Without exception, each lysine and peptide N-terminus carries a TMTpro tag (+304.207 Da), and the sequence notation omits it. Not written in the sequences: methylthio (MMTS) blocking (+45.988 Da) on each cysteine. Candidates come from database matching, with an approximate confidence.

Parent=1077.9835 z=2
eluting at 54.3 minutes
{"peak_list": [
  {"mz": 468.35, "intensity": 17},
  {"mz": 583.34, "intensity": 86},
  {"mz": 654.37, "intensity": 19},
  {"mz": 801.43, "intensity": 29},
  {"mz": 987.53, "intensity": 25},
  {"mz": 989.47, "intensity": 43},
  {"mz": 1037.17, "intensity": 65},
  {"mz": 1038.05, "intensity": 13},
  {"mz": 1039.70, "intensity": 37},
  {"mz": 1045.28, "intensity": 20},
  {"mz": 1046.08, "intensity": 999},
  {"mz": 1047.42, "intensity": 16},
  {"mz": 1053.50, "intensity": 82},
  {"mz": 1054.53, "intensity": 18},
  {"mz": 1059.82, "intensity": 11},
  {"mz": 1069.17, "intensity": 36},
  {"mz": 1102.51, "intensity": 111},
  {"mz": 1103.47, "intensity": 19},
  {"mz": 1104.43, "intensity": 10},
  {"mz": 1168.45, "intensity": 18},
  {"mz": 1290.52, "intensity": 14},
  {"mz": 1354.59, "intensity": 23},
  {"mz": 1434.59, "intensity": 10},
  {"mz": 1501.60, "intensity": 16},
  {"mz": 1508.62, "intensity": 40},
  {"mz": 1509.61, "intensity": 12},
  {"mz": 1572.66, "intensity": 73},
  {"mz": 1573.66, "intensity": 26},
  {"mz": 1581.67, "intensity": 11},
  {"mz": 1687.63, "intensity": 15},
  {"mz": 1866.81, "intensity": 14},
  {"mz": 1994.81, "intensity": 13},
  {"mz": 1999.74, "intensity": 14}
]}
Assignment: YDAFGEDSSSAM(ox)GVENR
Match probability: 99%
Competing matches: nothing close
PTMs: oxidation on M12
Precursor mass error: +1.3 ppm
Matched intensity: 30%
Bonds covered: 8 of 16
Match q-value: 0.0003
Protein match: Nucleolar protein 58 (NOP58, Q9Y2X3)
Location: 372-388
Observed mass: 2153.952 Da
Ion assignments: y10 (1053.50); y13 (1354.59); y15 (1572.66); b2 (583.34); b3 (654.37); b4 (801.43); b6 (987.53); b7 (1102.51); b11 (1434.59); b12 (1581.67); b15 (1866.81); precursor-H2O^2 (1069.17); y10 isotope (1054.53); b7 isotope (1103.47); y15 isotope (1573.66)

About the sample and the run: Source species: Homo sapiens. Sample details: strain: neuroblastoma cell line expressing inducible ALK-BirA*; material: cells; extract: streptavidin pull-down of biotinylated proteins. The protease here was trypsin. Instrument = Orbitrap Fusion Lumos; fragmentation = CID. The fragment scans are low resolution (about ±0.5 m/z).